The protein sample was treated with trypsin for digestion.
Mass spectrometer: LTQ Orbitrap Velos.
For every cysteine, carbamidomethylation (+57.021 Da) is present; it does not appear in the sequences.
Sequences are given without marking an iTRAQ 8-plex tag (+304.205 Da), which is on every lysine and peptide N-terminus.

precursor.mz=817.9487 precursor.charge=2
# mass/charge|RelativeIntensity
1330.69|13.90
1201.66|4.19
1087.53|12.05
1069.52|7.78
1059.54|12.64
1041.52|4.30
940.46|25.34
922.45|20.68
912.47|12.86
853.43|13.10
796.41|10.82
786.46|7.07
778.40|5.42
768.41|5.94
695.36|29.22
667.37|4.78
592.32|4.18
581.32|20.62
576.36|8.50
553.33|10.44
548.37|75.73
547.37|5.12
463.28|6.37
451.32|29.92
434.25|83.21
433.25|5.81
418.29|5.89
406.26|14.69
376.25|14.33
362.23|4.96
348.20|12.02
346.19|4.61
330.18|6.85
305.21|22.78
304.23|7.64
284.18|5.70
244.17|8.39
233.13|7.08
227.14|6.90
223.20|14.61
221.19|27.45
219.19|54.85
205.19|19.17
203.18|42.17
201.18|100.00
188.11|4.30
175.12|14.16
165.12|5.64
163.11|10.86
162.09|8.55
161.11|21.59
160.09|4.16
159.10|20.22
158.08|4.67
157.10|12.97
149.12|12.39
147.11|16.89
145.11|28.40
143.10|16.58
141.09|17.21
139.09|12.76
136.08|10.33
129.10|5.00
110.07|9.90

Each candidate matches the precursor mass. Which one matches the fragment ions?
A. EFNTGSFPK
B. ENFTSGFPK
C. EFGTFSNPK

A, that is, EFNTGSFPK.

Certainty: very strong
Peak assignments: 451.32 -> y1, 548.37 -> y2, 1201.66 -> y8, 434.25 -> b1, 581.32 -> b2, 695.36 -> b3, 796.41 -> b4, 853.43 -> b5, 940.46 -> b6, 1087.53 -> b7, 592.32 -> y8-H2O^2, 778.40 -> b4-H2O, 922.45 -> b6-H2O, 1069.52 -> b7-H2O, 406.26 -> a1, 553.33 -> a2, 667.37 -> a3, 768.41 -> a4, 912.47 -> a6, 305.21 -> cleaved tag